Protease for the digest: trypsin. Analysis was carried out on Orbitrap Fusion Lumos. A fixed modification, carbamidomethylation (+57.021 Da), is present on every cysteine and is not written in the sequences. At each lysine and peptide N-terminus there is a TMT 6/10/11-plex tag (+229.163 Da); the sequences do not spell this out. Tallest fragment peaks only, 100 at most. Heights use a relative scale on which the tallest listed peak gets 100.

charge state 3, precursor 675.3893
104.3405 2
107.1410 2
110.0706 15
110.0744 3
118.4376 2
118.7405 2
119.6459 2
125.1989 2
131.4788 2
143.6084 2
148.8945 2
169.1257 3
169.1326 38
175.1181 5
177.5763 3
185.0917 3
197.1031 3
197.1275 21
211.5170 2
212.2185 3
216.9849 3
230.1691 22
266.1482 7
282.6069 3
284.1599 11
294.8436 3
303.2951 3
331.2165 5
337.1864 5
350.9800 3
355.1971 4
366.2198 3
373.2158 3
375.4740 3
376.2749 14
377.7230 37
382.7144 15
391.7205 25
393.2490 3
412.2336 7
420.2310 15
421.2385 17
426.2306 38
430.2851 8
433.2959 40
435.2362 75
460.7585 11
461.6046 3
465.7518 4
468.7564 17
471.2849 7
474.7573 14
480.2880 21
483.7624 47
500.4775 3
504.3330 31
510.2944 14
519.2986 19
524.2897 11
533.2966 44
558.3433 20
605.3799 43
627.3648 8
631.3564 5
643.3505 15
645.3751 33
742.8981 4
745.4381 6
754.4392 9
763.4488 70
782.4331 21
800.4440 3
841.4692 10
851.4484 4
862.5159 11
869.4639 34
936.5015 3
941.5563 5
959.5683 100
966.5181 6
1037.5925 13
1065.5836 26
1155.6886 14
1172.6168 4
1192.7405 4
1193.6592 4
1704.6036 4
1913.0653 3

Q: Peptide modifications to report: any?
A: No reportable modification.

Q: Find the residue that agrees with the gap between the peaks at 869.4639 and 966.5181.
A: Taking the difference yields 97.0542, in agreement with proline (P), residue mass 97.0528.

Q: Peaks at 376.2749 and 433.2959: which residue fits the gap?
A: Peak-to-peak difference 57.0210; matches glycine (G), residue mass 57.0215.

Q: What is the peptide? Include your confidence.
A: {"TVQSHSPVPVSATAGK": 0.99}

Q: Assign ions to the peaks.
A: Imm-H (110.0706) | internal PV-CO (169.1326) | internal SP (185.0917) | internal PV (197.1275) | intact tag (230.1691) | internal SPV-H2O (266.1482) | internal SPV (284.1599) | b1 (331.2165) | internal PVSA (355.1971) | y1 (376.2749) | b5-H2O^2 (382.7144) | b5^2 (391.7205) | internal PVPV (393.2490) | b6-H2O^2 (426.2306) | b2 (430.2851) | y2 (433.2959) | b6^2 (435.2362) | y8-H2O^2 (471.2849) | b7-H2O^2 (474.7573) | y8^2 (480.2880) | b7^2 (483.7624) | y3 (504.3330) | b8-H2O^2 (524.2897) | b8^2 (533.2966) | b3 (558.3433) | y4 (605.3799) | b4-H2O (627.3648) | b10^2 (631.3564) | b4 (645.3751) | y6-H2O (745.4381) | a5 (754.4392) | y6 (763.4488) | b5 (782.4331) | a6 (841.4692) | b6-H2O (851.4484) | y7 (862.5159) | b6 (869.4639) | y8-H2O (941.5563) | y8 (959.5683) | b7 (966.5181) | a8 (1037.5925) | b8 (1065.5836) | y10 (1155.6886)

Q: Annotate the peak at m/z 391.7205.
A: m/z 391.7205: b5^2, the first 5 residues (TVQSH), charge 2+.

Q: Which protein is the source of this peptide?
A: MSP domain-containing protein (VAPB, A0ABI7WI99), residues 201 to 216.

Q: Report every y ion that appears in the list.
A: y1, y2, y3, y4, y6, y7, y8 and y10.

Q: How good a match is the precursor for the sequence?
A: The calculated value is m/z 675.3895, and the resulting error is -0.4 ppm.